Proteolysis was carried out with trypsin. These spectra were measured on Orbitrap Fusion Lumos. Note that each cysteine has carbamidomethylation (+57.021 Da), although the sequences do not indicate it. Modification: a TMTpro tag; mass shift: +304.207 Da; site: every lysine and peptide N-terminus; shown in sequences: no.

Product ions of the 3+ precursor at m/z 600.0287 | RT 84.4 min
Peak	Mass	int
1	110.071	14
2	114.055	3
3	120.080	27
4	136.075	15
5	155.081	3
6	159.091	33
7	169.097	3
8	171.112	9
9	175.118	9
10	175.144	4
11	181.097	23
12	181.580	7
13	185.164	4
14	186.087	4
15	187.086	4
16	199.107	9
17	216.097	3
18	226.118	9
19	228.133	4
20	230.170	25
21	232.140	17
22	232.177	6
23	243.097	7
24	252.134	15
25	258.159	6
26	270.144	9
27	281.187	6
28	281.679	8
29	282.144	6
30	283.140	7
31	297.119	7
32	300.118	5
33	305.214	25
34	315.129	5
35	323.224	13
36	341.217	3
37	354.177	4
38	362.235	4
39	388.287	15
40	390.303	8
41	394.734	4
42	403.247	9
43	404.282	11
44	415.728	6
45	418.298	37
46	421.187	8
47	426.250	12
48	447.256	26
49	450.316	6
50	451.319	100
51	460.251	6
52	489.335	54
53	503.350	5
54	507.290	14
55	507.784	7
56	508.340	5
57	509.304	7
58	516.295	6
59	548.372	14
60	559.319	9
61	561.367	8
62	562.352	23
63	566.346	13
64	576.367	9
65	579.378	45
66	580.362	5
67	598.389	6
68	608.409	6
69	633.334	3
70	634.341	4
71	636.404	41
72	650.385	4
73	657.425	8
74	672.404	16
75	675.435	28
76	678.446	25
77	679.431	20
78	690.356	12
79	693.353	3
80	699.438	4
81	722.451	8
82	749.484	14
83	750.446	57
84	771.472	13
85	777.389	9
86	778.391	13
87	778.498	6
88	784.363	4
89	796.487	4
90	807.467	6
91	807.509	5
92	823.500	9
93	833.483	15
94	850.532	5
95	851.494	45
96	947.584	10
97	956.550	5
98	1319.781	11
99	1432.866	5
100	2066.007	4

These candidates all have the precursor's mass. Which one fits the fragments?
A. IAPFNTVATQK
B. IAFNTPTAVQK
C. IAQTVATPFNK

(B)
Matched b and y ions by option: 5 for A, 11 for B and 3 for C.

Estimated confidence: firm, 99%
Peak assignments: y1 (451.319), b4 (750.446), b2 (489.335), y2 (579.378), b5 (851.494), b3 (636.404), b1 (418.298), immonium F (120.080), y3 (678.446), tag ion (305.214), y2-NH3 (562.352), internal TP-H2O (181.097), b5-H2O (833.483), internal PTA-H2O (252.134), y4 (749.484), y6 (947.584), internal AV (171.112), internal TP (199.107), a5 (823.500), internal PTA (270.144), y2-NH3^2+ (281.679), a1 (390.303), y2-H2O (561.367), a4 (722.451), a3 (608.409), y5 (850.532), internal VQ (228.133), internal NT (216.097)